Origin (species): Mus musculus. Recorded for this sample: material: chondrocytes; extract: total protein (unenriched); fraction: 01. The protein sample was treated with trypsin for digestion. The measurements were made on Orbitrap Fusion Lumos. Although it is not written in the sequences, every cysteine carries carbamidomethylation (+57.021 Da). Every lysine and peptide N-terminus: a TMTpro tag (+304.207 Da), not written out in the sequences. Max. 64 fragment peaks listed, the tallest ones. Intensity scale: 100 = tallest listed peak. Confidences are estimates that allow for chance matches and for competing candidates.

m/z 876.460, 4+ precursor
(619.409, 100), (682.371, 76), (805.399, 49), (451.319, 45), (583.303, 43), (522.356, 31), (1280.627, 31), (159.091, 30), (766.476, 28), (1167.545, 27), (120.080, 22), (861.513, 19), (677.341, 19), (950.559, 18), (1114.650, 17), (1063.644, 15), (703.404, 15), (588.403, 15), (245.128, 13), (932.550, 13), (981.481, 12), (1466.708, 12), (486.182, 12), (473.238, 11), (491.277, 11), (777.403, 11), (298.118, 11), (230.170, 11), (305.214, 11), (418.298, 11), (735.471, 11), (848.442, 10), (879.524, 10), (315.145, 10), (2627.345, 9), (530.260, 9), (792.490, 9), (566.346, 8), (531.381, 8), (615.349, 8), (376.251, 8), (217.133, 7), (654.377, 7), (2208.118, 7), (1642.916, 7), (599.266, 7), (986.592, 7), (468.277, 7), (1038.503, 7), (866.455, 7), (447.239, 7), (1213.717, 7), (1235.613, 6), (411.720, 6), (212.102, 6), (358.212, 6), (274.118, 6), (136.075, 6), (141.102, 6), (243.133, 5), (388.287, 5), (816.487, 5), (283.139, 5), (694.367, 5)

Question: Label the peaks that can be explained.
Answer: 451.319 = y1+; 522.356 = y2+; 619.409 = y3+; 766.476 = y4+; 468.277 = b1+; 583.303 = b2+; 682.371 = b3+; 866.455 = b5+; 981.481 = b6+; 1038.503 = b7+; 1167.545 = b8+; 1280.627 = b9+; 1466.708 = b10+; 848.442 = b5-H2O+; 654.377 = a3+; 217.133 = internal-PF-CO; 243.133 = internal-EL; 245.128 = internal-PF; 274.118 = internal-SW; 315.145 = internal-WQ; 358.212 = internal-PFL; 473.238 = internal-PFLD; 486.182 = internal-PSN[Deamidated]GE; 530.260 = internal-PFLDG; 599.266 = internal-PSN[Deamidated]GEL; 120.080 = F immonium; 136.075 = Y immonium; 159.091 = W immonium; 305.214 = tag ion

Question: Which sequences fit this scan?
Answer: YDVPSN[Deamidated]GELWQVSWQPFLDGIFPAK (0.99)

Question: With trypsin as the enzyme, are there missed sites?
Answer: No site was missed.